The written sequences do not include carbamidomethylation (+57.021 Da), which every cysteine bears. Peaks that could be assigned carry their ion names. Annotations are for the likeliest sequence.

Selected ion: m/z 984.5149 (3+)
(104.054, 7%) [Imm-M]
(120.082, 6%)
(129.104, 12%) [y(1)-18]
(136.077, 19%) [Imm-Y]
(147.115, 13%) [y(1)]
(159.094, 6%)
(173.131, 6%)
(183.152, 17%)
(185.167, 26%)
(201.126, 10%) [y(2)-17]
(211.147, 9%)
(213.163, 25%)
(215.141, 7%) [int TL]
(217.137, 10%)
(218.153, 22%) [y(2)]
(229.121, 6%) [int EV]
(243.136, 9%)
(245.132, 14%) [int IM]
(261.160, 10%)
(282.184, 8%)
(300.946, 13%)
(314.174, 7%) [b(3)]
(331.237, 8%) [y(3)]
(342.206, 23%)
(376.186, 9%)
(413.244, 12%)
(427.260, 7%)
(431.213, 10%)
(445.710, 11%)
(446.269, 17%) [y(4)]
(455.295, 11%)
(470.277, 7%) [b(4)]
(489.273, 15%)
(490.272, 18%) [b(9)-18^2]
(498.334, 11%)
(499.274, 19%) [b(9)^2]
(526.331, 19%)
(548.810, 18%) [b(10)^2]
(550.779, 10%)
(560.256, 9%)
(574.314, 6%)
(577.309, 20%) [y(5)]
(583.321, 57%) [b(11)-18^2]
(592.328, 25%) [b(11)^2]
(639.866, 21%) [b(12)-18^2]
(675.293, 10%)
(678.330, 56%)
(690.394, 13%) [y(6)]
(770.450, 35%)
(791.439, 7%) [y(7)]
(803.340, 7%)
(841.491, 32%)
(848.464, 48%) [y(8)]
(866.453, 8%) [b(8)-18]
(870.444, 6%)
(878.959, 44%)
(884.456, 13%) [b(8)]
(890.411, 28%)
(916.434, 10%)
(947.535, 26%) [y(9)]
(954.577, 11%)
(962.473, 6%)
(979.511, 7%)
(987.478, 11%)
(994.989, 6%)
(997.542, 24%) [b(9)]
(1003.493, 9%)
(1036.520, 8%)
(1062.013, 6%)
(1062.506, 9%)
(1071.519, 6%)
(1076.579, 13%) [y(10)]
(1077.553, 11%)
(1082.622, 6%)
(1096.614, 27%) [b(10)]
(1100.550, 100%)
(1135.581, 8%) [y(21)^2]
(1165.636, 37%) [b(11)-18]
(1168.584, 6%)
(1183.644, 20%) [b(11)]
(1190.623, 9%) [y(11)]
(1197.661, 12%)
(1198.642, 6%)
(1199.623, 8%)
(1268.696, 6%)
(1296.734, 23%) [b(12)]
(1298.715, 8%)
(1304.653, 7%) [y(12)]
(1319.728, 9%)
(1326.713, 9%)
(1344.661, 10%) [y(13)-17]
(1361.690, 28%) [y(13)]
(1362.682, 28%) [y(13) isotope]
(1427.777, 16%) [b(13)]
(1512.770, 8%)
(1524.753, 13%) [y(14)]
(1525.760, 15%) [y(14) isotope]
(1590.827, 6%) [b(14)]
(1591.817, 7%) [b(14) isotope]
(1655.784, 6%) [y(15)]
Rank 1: EAIRPDTTLVSIMYGNNEVGTLMDIAK [secure]
PTMs: none; Elemental formula: C127H211N33O43S2; Calculated mass: 2950.4780 Da; Matched intensity: 48%; Bonds covered: 22 of 26; Protein match: cysteine desulfurase (RAK27_16445, A0AAW9K7R8); Residues: 135-161; Organism: Carnobacterium maltaromaticum; Precursor neutral mass: 2950.523 Da; Residues the ladder does not order: E1-I3, P5-D6
Probable co-eluting peptide: VIPFWEDQIAPAILDNK (2+), giving b(2) 213.16, y(2) 261.16, y(3) 376.19, y(4) 489.27, y(7) 770.45, y(8) 841.49, y(9) 954.58, y(11) 1197.66, b(10) 1199.62, y(12) 1326.71

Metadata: Sample details: material: bacterial cells; medium: meat simulation medium; time: exponential growth phase. The enzyme used for digestion was trypsin. Mass spectrometer Q Exactive HF-X, fragmentation HCD.